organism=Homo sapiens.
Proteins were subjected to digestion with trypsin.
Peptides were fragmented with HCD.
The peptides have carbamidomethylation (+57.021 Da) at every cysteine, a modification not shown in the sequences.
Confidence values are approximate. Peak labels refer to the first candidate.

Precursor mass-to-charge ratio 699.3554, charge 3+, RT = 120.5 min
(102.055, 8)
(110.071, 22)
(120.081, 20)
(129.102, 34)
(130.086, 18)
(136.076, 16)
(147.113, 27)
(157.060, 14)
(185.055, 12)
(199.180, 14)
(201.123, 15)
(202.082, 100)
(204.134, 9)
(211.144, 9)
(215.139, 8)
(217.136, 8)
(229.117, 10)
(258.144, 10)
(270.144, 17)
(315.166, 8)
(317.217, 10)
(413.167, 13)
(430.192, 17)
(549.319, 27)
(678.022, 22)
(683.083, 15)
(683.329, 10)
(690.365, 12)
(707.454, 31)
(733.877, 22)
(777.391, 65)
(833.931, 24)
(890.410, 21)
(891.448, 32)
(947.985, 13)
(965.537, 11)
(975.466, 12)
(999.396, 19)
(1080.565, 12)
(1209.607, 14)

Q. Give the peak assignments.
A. 707.454: y6 | 965.537: y8 | 1080.565: y9 | 1209.607: y10 | 690.365: y12^2+ | 733.877: y13^2+ | 777.391: y14^2+ | 833.931: y15^2+ | 891.448: y16^2+ | 947.985: y17^2+ | 202.082: b2 | 315.166: b3 | 430.192: b4 | 211.144: y2-H2O | 185.055: b2-NH3 | 413.167: b4-NH3 | 201.123: int IS | 229.117: int ID | 258.144: int SGL | 102.055: immonium E

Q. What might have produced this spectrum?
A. SNIDISSGLEDEEPKRPLP - secure

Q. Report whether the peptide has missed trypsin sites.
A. Yes; the enzyme missed 1, after K15.